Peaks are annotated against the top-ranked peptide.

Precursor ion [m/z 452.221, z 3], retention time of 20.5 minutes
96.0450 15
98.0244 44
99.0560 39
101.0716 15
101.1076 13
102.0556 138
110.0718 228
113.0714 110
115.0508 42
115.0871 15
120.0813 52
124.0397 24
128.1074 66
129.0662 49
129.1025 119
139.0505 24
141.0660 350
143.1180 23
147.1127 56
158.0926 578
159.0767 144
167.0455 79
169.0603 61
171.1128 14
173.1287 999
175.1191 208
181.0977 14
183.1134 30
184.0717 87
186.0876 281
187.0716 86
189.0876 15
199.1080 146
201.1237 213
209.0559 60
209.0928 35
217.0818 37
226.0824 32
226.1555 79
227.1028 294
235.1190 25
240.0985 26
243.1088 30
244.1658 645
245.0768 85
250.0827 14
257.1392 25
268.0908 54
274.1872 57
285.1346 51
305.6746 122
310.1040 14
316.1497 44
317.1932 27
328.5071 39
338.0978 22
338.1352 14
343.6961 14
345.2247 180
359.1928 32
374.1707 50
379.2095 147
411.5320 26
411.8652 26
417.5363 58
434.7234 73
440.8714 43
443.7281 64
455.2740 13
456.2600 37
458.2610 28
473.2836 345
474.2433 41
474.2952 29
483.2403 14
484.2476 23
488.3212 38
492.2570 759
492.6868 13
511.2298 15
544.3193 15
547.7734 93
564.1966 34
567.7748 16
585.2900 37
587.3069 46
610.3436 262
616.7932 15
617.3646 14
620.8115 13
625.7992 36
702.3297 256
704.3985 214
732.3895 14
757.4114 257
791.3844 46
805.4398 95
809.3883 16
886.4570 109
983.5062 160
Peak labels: 175.1191 is y1 | 274.1872 is y2 | 345.2247 is y3 | 473.2836 is y4 | 610.3436 is y5 | 305.6746 is y5(2+) | 757.4114 is y6 | 379.2095 is y6(2+) | 886.4570 is y7 | 443.7281 is y7(2+) | 983.5062 is y8 | 492.2570 is y8(2+) | 585.2900 is y10(2+) | 620.8115 is y11(2+) | 186.0876 is b2 | 243.1088 is b3 | 455.2740 is y4-H2O | 456.2600 is y4-NH3 | 434.7234 is y7-H2O(2+) | 547.7734 is y9-H2O(2+) | 169.0603 is b2-NH3 | 226.0824 is b3-NH3 | 158.0926 is a2 | 129.0662 is int. AG | 143.1180 is int. AV-CO | 159.0767 is int. GE-CO | 171.1128 is int. AV | 187.0716 is int. GE | 199.1080 is int. EP-CO | 209.0928 is int. EP-H2O | 227.1028 is int. EP | 257.1392 is int. FH-CO | 285.1346 is int. FH | 374.1707 is int. PEF | 511.2298 is int. PEFH | 101.0716 is imm(Q) | 102.0556 is imm(E) | 110.0718 is imm(H) | 120.0813 is imm(F)
Top candidate: NAGEPEFHQAVR (confidence 0.99)
Matched intensity: 53%
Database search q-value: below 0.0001
Measured neutral mass: 1353.641 Da
Residues whose order the peaks leave open: none

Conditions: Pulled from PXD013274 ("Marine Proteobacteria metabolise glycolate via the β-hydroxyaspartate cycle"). The biological material was derived from Paracoccus denitrificans PD1222. Sample details: strain: PD1222; material: cells; time: mid-exponential phase; extract: SDS lysate, tryptic peptides (SP3). Digested with trypsin. These spectra were measured on Q Exactive.